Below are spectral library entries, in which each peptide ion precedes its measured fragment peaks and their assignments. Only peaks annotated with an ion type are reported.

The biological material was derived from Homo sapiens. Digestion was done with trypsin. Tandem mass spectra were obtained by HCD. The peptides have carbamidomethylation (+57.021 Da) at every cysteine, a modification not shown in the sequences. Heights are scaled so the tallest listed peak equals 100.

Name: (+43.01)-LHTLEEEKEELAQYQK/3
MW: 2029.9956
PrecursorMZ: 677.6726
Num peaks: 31
129.102 100 a1
130.086 20 y1-NH3
136.076 41 imm. Y
147.113 31 y1
187.145 20 int. TL-CO
197.129 9 int. TL-H2O
215.139 17 int. TL
239.114 17 int. HT
243.134 18 int. LE
257.161 18 y2-H2O
258.145 29 y2-NH3
259.093 13 int. EE
266.163 11 a2
275.171 17 y2
292.131 12 int. QY
294.157 41 b2
352.199 10 int. HTL
377.195 14 b3-H2O
395.205 29 b3
438.235 32 y3
490.279 10 b4-H2O
508.289 8 b4
549.268 8 y4-NH3
637.331 51 b5
697.850 9 b11²⁺
750.414 17 y6
766.382 11 b6
861.453 14 y7-H2O
879.460 23 y7
895.426 12 b7
1008.503 22 y8
Probability: 99%